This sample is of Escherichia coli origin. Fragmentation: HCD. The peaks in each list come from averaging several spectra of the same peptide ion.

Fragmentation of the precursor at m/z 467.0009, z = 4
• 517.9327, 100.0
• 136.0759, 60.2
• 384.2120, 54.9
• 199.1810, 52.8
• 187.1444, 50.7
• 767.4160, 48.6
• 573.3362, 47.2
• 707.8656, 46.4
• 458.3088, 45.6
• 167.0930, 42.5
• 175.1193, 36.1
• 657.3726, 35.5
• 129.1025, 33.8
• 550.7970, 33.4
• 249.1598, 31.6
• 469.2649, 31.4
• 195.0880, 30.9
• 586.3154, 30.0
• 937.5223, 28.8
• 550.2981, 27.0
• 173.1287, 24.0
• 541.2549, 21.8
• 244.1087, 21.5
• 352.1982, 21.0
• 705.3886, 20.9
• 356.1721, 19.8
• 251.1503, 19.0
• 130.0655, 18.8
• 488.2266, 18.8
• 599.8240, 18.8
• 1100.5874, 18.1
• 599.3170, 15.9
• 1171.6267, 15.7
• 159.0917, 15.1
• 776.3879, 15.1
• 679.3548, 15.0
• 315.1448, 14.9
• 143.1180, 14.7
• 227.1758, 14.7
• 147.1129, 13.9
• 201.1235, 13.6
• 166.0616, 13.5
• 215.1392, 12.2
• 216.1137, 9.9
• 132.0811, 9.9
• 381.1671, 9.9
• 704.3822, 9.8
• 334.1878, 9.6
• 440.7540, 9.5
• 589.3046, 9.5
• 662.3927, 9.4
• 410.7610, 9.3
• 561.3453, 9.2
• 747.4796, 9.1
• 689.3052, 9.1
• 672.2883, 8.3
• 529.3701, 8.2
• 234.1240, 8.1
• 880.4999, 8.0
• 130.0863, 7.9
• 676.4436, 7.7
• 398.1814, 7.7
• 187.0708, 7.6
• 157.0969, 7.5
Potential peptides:
1) VTIHGWAYGIH(+57.02)DGLLR - very high
Mods: carbamidomethylation on H11 | Formula: C86H129N25O22 | Monoisotopic mass: 1863.9744 Da | Matched intensity: 70% | Backbone bonds with an ion: 13 of 15 | Order not fixed by the main ion series: G13-L15
Assignments:
• 517.9327, 100.0 <y13^3>
• 136.0759, 60.2 <Imm-Y>
• 384.2120, 54.9 <y6^2>
• 199.1810, 52.8 <internal LL-CO>
• 187.1444, 50.7 <internal TI-CO>
• 767.4160, 48.6 <y6>
• 573.3362, 47.2 <y5>
• 707.8656, 46.4 <y12^2>
• 458.3088, 45.6 <y4>
• 167.0930, 42.5 <internal HG-CO>
• 175.1193, 36.1 <y1>
• 657.3726, 35.5 <unknown>
• 129.1025, 33.8 <unknown>
• 550.7970, 33.4 <y9^2>
• 249.1598, 31.6 <unknown>
• 469.2649, 31.4 <y8^2>
• 195.0880, 30.9 <internal HG>
• 586.3154, 30.0 <y10^2>
• 937.5223, 28.8 <y8>
• 550.2981, 27.0 <unknown>
• 173.1287, 24.0 <a2>
• 541.2549, 21.8 <unknown>
• 244.1087, 21.5 <internal GW>
• 352.1982, 21.0 <internal TIH>
• 705.3886, 20.9 <unknown>
• 356.1721, 19.8 <unknown>
• 251.1503, 19.0 <internal IH>
• 130.0655, 18.8 <unknown>
• 488.2266, 18.8 <unknown>
• 599.8240, 18.8 <unknown>
• 1100.5874, 18.1 <y9>
• 599.3170, 15.9 <unknown>
• 1171.6267, 15.7 <y10>
• 159.0917, 15.1 <Imm-W>
• 776.3879, 15.1 <y13^2>
• 679.3548, 15.0 <y11^2>
• 315.1448, 14.9 <internal GWA>
• 143.1180, 14.7 <unknown>
• 227.1758, 14.7 <internal LL>
• 147.1129, 13.9 <unknown>
• 201.1235, 13.6 <b2>
• 166.0616, 13.5 <unknown>
• 215.1392, 12.2 <internal TI>
• 216.1137, 9.9 <internal GW-CO>
• 132.0811, 9.9 <unknown>
• 381.1671, 9.9 <internal HGW>
• 704.3822, 9.8 <unknown>
• 334.1878, 9.6 <internal TIH-H2O>
• 440.7540, 9.5 <y7^2>
• 589.3046, 9.5 <y15^3>
• 662.3927, 9.4 <unknown>
• 410.7610, 9.3 <unknown>
• 561.3453, 9.2 <unknown>
• 747.4796, 9.1 <unknown>
• 689.3052, 9.1 <unknown>
• 672.2883, 8.3 <unknown>
• 529.3701, 8.2 <unknown>
• 234.1240, 8.1 <unknown>
• 880.4999, 8.0 <y7>
• 130.0863, 7.9 <unknown>
• 676.4436, 7.7 <unknown>
• 398.1814, 7.7 <unknown>
• 187.0708, 7.6 <unknown>
• 157.0969, 7.5 <unknown>